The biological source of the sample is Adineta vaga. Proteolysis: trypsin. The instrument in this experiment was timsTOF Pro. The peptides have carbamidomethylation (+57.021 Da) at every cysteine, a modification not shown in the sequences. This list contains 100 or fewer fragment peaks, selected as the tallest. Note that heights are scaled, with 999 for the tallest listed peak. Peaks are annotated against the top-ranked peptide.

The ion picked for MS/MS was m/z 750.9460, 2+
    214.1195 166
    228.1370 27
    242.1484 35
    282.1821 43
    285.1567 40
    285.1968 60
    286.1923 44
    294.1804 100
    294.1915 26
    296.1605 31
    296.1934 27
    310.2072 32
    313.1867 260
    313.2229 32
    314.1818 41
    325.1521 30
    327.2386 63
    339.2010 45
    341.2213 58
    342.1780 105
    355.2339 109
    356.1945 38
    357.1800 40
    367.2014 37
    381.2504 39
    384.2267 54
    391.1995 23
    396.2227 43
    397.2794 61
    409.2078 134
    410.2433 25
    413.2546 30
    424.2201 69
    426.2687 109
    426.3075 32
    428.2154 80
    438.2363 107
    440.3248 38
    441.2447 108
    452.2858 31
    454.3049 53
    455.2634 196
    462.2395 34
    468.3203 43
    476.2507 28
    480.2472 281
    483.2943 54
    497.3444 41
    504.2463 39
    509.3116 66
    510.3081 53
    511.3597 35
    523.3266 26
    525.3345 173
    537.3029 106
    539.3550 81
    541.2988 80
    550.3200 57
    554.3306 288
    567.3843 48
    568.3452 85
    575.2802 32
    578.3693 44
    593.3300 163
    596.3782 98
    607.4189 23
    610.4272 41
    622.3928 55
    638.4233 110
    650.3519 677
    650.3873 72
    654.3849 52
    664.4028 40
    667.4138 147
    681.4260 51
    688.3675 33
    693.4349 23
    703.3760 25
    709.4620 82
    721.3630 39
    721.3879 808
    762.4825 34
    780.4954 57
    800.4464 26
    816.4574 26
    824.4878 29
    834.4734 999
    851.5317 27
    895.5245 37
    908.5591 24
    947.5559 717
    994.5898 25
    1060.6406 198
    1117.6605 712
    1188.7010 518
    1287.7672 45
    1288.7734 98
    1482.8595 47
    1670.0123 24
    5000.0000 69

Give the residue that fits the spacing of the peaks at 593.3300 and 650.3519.
With a residue mass of 57.0215, glycine (G) matches the gap of 57.0219.

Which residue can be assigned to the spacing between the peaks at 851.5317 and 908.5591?
Taking the difference yields 57.0274, in agreement with glycine (G), residue mass 57.0215.

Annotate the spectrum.
ion	m/z
y2+ +FK	294.1804
y3+ +D	409.2078
y4+ +A	480.2472
y5+ +L	593.3300
y6+ +G	650.3519
y7+ +A	721.3879
y8+ +L	834.4734
y9+ +I	947.5559
y10+ +I	1060.6406
y11+ +G	1117.6605
y12+ +A	1188.7010
y13+ +V	1287.7672
b2+ +VN	214.1195
b3+ +V	313.1867
b4+ +A	384.2267
b5+ +G	441.2447
b6+ +I	554.3306
b7+ +I	667.4138
b8+ +L	780.4954
b9+ +A	851.5317
b10+ +G	908.5591
y3-H2O+	391.1995
y4-H2O+	462.2395
y7-H2O+	703.3760
y8-H2O+	816.4574
b3-NH3+	296.1605
b4-NH3+	367.2014
b5-NH3+	424.2201
b6-NH3+	537.3029
b7-NH3+	650.3873
b8-H2O+	762.4825
internal AGI	242.1484
internal NVA	285.1567
internal VAGI	341.2213
internal NVAG	342.1780
internal AGII	355.2339
internal GLAD	357.1800
internal GIIL	397.2794

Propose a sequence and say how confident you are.
VNVAGIILAGLADFK (confidence 99%)